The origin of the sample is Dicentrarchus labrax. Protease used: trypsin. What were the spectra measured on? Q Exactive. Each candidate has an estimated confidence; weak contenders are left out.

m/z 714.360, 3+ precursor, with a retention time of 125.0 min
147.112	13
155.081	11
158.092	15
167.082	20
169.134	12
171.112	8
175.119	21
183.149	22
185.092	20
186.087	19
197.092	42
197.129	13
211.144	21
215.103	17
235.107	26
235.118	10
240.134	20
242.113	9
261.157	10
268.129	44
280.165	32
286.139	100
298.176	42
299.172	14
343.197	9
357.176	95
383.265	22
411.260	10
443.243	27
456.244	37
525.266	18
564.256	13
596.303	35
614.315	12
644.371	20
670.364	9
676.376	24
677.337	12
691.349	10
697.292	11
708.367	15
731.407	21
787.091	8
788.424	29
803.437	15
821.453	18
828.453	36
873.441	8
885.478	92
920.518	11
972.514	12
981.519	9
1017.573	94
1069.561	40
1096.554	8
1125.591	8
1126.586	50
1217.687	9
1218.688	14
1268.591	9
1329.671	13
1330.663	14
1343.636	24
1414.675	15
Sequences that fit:
- [+42.0106]-ATAAVSALAGC[+57.0215]GPSPGSGAELVR (prob. 99%)
Formula: C89H149N27O32S
Matched intensity: 56%
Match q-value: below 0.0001
Precursor neutral mass: 2140.058 Da
Peaks accounted for: {"155.081": "int(GP)", "158.092": "y1-NH3", "167.082": "int(PS-H2O)", "171.112": "int(AV)", "175.119": "y1", "185.092": "int(PS)", "197.092": "b2-H2O", "215.103": "b2", "242.113": "int(GPS)", "268.129": "b3-H2O", "286.139": "b3", "343.197": "int(TAAV)", "357.176": "b4", "443.243": "y9 2+", "456.244": "b5", "525.266": "b6-H2O", "596.303": "b7-H2O", "614.315": "b7", "644.371": "y6", "731.407": "y7", "788.424": "y8", "885.478": "y9", "972.514": "y10", "1069.561": "y11", "1126.586": "y12", "1343.636": "y14", "1414.675": "y15"}